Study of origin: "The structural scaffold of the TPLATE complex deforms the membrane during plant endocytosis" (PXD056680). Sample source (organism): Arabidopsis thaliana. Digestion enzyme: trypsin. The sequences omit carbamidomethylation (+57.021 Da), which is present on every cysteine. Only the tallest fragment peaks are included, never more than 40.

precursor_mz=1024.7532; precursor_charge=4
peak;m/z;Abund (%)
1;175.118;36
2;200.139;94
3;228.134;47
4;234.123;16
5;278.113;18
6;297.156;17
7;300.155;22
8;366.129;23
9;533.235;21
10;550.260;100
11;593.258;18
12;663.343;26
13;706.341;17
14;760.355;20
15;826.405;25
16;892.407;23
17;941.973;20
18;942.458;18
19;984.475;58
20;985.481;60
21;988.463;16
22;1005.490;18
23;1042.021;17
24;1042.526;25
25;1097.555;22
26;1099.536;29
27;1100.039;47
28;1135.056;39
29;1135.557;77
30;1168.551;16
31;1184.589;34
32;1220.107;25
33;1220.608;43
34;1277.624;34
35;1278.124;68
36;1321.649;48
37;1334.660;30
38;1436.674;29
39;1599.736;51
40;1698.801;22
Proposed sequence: NISYDIADLYNFIDGLADLSALVYDHSISAYLPYDR 99%
Elemental formula: C188H275N43O60 | Monoisotopic mass: 4094.9789 Da | Precursor error: +1.2 ppm | Source protein: Enhancer of rudimentary homolog (At5g10810, Q96319) | Residues: 55-90 | Taxon: Arabidopsis thaliana | Precursor neutral mass: 4094.984 Da | Order not fixed by the main ion series: N1-I2, S3-D5, A7-D8, N11-I13, G15-L16, A21-L22, S29-A30, P33-D35
What each peak is:
550.26 → y4+
200.14 → a2+
1135.56 → y20++ isotope
1278.12 → y23++ isotope
985.48 → y17++
984.48 → y8+
1599.74 → y13+
1321.65 → y11+
228.13 → b2+
1100.04 → y19++ isotope
1220.61 → y22++ isotope
1135.06 → y20++
175.12 → y1+
1277.62 → y23++
1184.59 → y10+
1099.54 → y19++
1436.67 → y12+
663.34 → y5+
826.41 → y6+
1220.11 → y22++
1042.53 → y18++ isotope
366.13 → SYD internal
892.41 → b8+
1097.56 → y9+
1698.80 → y14+
300.16 → DIA internal
533.24 → y4-NH3+
760.36 → b7-NH3+
941.97 → y16++
593.26 → b5+
278.11 → YN internal
1005.49 → b9+
297.16 → b3-H2O+
1042.02 → y18++
706.34 → b6+
1168.55 → b10+
988.46 → b9-NH3+